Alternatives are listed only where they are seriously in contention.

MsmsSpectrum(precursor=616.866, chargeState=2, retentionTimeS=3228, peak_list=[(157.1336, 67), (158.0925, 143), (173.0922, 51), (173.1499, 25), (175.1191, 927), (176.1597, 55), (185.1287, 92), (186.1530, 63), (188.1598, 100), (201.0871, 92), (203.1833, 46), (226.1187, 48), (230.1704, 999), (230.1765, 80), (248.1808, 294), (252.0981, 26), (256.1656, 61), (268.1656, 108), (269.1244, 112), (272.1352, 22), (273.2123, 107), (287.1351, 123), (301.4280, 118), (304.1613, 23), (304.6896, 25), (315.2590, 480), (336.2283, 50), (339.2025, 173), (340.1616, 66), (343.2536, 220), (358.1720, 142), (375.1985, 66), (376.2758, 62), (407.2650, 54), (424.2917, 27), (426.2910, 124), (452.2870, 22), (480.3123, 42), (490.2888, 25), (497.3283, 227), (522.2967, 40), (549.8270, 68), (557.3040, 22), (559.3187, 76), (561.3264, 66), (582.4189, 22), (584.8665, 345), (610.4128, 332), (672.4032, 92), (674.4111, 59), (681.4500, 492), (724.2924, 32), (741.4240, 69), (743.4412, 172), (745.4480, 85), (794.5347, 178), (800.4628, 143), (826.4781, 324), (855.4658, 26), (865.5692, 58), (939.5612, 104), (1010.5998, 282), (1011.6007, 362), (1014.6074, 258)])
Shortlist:
1. (tmt)-LM(ox)ALALAER | 99%
Share of listed intensity explained: 63% | Backbone bonds with an ion: 8 of 8 | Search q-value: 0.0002 | Protein match: Rho GTPase-activating protein 33 (Arhgap33, Q80YF9) | Position in protein: 919-927 | Taxon: Mus musculus | Observed mass: 1231.717 Da | Residues the ladder does not order: none
Ion assignments: 175.1191 is y1; 304.1613 is y2; 375.1985 is y3; 559.3187 is y5; 672.4032 is y6; 743.4412 is y7; 343.2536 is b1; 490.2888 is b2; 561.3264 is b3; 674.4111 is b4; 745.4480 is b5; 158.0925 is y1-NH3; 287.1351 is y2-NH3; 358.1720 is y3-NH3; 826.4781 is y8-CH4SO; 426.2910 is b2-CH4SO; 497.3283 is b3-CH4SO; 610.4128 is b4-CH4SO; 681.4500 is b5-CH4SO; 794.5347 is b6-CH4SO; 865.5692 is b7-CH4SO; 315.2590 is a1; 584.8665 is prec-CH4SO++; 256.1656 is internal ALA; 230.1704 is intact tag

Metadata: The origin of the sample is Mus musculus. Insoluble proteome of hippocampus from 12-month-old wild-type and N40K transgenic mice (splicing-related Alzheimer's disease model) was profiled to find protein changes in insoluble fractions. Samples were TMT-multiplexed and fractionated by basic pH reverse-phase chromatography before LC-MS/MS. Recorded for this sample: run type: fraction series; material: hippocampus; time: 12 months of age; extract: RIPA-insoluble fraction (8 M urea, 2% SDS); tmt mix: wild type and N40K transgenic; fraction: 36. Proteins were proteolysed with trypsin. MS2 spectra: HCD, acquired on Q Exactive HF.